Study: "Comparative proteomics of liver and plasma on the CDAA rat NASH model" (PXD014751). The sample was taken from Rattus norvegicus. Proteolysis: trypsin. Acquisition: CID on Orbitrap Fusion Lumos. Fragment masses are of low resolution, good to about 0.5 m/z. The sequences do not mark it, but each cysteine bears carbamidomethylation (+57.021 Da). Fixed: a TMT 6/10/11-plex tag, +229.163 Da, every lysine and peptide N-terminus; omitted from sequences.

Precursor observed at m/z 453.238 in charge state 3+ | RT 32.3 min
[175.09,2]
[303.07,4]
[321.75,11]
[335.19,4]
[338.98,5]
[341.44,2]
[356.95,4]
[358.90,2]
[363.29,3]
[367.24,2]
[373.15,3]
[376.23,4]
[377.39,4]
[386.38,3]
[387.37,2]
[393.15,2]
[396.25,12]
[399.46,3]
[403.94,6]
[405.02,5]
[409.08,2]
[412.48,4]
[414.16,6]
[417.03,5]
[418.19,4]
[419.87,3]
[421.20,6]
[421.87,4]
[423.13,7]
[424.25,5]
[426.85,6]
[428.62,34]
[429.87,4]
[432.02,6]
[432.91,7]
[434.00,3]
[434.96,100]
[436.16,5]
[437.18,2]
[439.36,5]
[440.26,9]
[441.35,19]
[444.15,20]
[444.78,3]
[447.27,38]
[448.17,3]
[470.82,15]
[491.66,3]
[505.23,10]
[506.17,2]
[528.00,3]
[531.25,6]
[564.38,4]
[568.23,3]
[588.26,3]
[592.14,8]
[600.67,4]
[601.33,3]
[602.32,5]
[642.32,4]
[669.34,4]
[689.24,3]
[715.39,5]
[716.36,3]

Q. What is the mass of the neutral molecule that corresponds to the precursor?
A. That works out to 1356.692 Da: (m/z − 1.00728) × 3.

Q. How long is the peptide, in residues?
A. It contains 10 residues.

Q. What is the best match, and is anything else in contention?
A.
1. ATEGTTQHQR, probability 99%

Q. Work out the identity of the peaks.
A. 447.27 = prec-H2O 3+ | 440.26 = y3 | 592.14 = b9 2+ | 531.25 = b3 | 669.34 = y5 | 568.23 = y4 | 588.26 = b4 | 175.09 = y1

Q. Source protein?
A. DNA-directed RNA polymerase (Polrmt, A6K8X9), residues 642 to 651; it is shared, with other genes numbering 1.

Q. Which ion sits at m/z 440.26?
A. Peak at m/z 440.26, assigned y3: the last 3 residues (HQR), charge 1+.